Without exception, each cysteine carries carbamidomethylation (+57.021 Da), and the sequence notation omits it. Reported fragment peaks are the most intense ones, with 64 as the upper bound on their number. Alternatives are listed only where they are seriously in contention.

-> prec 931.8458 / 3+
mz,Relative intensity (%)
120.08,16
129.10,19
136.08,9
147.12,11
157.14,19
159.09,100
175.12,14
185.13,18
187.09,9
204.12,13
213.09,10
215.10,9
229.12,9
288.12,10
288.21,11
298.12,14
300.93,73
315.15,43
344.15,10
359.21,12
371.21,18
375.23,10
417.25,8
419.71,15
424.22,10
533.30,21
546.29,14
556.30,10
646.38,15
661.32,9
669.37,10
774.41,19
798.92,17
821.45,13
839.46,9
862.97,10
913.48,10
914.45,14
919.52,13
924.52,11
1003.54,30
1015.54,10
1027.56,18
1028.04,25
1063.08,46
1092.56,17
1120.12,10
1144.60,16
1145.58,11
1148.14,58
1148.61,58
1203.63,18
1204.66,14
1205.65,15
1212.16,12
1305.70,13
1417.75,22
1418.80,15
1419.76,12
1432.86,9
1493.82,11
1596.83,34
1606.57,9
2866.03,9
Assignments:
y1+ +R	175.12
y2+ +I	288.21
y3+ +E	417.25
y4+ +E	546.29
y5+ +D	661.32
y6+ +I	774.41
y8+ +QL	1015.54
y9+ +E	1144.60
y13+	1596.83
y13++	798.92
y14++ +K	862.97
y15++ +L	919.52
y17++ +TD	1027.56
y18++ +A	1063.08
y20++ +GL	1148.14
y21++ +Q	1212.16
b2+ +AL	185.13
b3+ +W	371.21
b6+ +QGL	669.37
a2+	157.14
internal-ATD	288.12
immonium W	159.09
Putative peptide: ALWQGLATDLKPQNLEQLIDEEIR
Conf.: almost certain, 99%
Modified residues: none | Formula: C124H201N33O40 | Monoisotopic mass: 2792.4709 Da | Precursor error: +16.0 ppm | Cleavages seen: 16 of 23 | Taxon: Brochothrix thermosphacta | Observed mass: 2792.516 Da | Order not shown by the fragments: A1-L2, G5-L6, T8-D9, P12-L15, Q17-L18

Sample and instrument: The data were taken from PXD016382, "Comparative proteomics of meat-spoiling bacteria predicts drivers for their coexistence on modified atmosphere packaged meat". Sample conditions: material: bacterial cells; medium: meat simulation medium; time: exponential growth phase. The protein sample was treated with trypsin for digestion. Peptides were fragmented with HCD and the spectra were recorded on Q Exactive HF-X.